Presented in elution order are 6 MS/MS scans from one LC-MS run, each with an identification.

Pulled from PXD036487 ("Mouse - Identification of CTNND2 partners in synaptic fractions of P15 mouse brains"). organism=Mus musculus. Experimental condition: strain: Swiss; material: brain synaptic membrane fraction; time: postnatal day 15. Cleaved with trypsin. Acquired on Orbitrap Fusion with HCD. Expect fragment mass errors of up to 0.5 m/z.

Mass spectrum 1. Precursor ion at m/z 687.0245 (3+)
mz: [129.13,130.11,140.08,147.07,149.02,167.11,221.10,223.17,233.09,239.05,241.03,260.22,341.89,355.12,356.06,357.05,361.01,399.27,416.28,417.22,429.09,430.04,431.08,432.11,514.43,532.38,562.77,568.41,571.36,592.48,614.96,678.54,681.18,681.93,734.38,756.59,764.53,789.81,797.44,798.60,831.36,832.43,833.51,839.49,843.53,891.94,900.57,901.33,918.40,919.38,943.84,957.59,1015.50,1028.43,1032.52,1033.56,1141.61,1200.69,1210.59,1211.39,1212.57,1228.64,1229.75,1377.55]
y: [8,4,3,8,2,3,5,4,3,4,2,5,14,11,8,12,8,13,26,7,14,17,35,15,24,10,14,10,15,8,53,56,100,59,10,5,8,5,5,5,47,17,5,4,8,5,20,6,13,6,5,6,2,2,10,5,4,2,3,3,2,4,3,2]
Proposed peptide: LFRHKDTENSPTTSANLK (confidence 0.99)
Modifications: none | Taxon: Mus musculus
Fragment matches: 129.13 = y1-H2O; 147.07 = y1; 223.17 = y4^2; 233.09 = a2; 260.22 = y2; 341.89 = b5^2; 399.27 = b6^2 or b3-H2O; 416.28 = y8^2; 417.22 = b3; 514.43 = b8^2; 532.38 = y5; 571.36 = b9^2; 614.96 = b10^2; 681.18 = precursor-H2O^3; 734.38 = y7; 764.53 = b13^2; 797.44 = b6; 831.36 = y8; 832.43 = y8 isotope; 843.53 = b15^2; 900.57 = b16^2; 918.40 = y9; 919.38 = y9 isotope; 1015.50 = y10-NH3; 1032.52 = y10; 1033.56 = y10 isotope; 1141.61 = b9; 1210.59 = b10-H2O; 1228.64 = b10; 1229.75 = b10 isotope; 1377.55 = y13

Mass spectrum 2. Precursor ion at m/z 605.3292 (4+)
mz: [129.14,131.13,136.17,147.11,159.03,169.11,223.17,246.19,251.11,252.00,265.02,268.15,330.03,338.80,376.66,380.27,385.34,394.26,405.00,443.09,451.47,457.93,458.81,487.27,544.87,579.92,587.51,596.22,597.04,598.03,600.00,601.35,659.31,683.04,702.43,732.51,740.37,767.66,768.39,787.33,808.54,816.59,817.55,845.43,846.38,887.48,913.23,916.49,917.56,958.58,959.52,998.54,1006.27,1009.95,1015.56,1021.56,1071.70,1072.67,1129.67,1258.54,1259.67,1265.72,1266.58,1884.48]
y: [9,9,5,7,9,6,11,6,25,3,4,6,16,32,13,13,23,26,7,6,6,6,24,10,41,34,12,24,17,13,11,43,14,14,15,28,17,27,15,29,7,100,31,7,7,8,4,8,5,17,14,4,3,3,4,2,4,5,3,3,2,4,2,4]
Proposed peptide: TGTRENQPAVVHLQGQGSAIQVK (confidence 0.99)
Modifications: none | Taxon: Mus musculus
Fragment matches: 129.14 = y1-H2O; 131.13 = a2; 147.11 = y1; 159.03 = b2; 246.19 = y2; 330.03 = b6^2; 394.26 = b7^2; 487.27 = y4; 544.87 = y16^3; 587.51 = y17^3; 659.31 = b6; 683.04 = y13^2; 702.43 = y7; 732.51 = y14^2; 768.39 = y15^2; 787.33 = b7; 816.59 = y16^2; 887.48 = y9; 998.54 = y10-NH3; 1015.56 = y10; 1265.72 = y12; 1266.58 = y12 isotope

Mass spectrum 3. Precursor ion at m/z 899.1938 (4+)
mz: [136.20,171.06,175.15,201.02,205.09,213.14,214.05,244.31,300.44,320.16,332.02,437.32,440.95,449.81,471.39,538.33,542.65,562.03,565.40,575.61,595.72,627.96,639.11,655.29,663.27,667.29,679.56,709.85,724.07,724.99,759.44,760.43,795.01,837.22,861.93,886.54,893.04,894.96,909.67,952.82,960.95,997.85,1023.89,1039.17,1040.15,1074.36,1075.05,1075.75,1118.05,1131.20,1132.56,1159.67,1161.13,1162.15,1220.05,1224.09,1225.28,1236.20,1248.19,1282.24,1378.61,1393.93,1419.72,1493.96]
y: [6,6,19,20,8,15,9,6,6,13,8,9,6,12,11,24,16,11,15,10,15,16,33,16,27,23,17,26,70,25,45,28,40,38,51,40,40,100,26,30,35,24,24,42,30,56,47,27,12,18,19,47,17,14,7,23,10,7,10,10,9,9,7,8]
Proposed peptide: YRPLHNAASHEGLAATSGSPPRSAPSSDSSPSFVR (confidence 0.90)
Modifications: none | Taxon: Mus musculus
Fragment matches: 175.15 = y1; 320.16 = b2; 639.11 = b11^2; 667.29 = b5 or b12^2; 724.07 = b13^2; 759.44 = b14^2; 795.01 = b15^2; 894.96 = precursor-H2O^4; 909.67 = y18^2; 952.82 = y19^2; 960.95 = b19^2; 1039.17 = y21^2; 1074.36 = y22^2; 1131.20 = y23^2; 1159.67 = y24^2; 1224.09 = y25^2

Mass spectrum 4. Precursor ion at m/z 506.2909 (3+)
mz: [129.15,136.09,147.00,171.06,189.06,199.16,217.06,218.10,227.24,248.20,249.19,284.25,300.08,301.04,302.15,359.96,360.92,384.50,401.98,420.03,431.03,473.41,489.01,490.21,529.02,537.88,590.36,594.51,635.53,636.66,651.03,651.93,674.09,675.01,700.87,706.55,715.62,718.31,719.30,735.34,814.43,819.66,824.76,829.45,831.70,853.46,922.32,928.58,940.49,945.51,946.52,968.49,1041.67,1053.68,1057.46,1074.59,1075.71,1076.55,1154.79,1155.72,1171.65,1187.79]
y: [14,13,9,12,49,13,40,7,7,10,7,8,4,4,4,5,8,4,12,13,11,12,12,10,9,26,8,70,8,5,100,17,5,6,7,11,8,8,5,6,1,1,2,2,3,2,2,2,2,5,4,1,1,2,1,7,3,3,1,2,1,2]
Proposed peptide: SEILENIKQTLTK (confidence 0.99)
Modifications: none | Taxon: Mus musculus
Fragment matches: 129.15 = y1-H2O; 147.00 = y1; 189.06 = a2; 199.16 = b2-H2O; 217.06 = b2; 248.20 = y2; 359.96 = y6^2; 360.92 = y3; 473.41 = y8^2; 537.88 = y9^2; 590.36 = y5; 594.51 = y10^2; 635.53 = b11^2; 651.03 = y11^2; 706.55 = y12-H2O^2; 715.62 = y12^2; 718.31 = y6; 831.70 = y7; 928.58 = y8-NH3; 945.51 = y8; 946.52 = y8 isotope; 1074.59 = y9; 1075.71 = y9 isotope; 1187.79 = y10

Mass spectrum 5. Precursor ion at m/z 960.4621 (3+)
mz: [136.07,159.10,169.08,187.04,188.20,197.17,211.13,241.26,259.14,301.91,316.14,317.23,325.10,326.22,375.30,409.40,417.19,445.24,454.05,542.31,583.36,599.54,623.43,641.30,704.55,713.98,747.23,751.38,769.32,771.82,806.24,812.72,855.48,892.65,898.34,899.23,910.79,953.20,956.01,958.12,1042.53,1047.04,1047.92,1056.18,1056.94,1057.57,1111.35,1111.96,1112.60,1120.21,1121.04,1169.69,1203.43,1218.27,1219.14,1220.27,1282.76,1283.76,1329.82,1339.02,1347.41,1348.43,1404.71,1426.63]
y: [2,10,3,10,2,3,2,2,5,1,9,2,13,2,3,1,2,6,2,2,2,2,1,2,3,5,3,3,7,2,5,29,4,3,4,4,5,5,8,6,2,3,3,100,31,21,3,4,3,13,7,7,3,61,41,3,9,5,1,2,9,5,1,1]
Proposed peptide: SVEEPVQPGGTGLSDSRTLSSSSMDLSR (confidence 0.90)
Modifications: none | Taxon: Mus musculus
Fragment matches: 159.10 = a2; 169.08 = b2-H2O; 187.04 = b2; 316.14 = b3; 375.30 = y3; 417.19 = a4; 445.24 = b4; 641.30 = b6; 704.55 = y21^3; 713.98 = y13^2; 747.23 = y22^3; 751.38 = b7-H2O; 769.32 = b7; 812.72 = y24^3; 855.48 = y25^3; 956.01 = b19^2; 1047.04 = y21-H2O^2; 1056.18 = y21^2; 1120.21 = y22^2; 1169.69 = y23^2; 1218.27 = y24^2; 1282.76 = y25^2; 1347.41 = y26^2

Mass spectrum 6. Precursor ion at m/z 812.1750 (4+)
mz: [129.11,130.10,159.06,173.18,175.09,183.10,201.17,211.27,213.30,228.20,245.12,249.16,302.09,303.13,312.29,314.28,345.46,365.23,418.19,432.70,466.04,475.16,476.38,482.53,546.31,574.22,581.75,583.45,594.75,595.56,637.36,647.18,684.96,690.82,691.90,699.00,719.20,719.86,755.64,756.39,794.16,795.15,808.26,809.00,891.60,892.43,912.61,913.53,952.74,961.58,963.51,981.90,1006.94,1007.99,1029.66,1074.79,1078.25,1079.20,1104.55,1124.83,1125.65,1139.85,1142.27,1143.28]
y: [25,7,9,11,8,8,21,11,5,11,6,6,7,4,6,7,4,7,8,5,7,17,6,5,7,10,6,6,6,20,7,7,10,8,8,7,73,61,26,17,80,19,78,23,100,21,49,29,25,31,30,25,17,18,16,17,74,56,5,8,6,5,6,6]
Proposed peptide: INHSNNAIVKPPEMTPQAAAKELEEVMKR (confidence 0.90)
Modifications: none | Taxon: Mus musculus
Fragment matches: 175.09 = y1; 183.10 = b3^2; 228.20 = b2; 365.23 = b3; 432.70 = b8^2; 482.53 = b9^2; 546.31 = b10^2; 594.75 = b11^2; 719.20 = y19^3; 961.58 = y26^3; 963.51 = b9; 981.90 = b27^3; 1007.99 = b19^2; 1029.66 = y18^2; 1078.25 = y19^2; 1142.27 = y20^2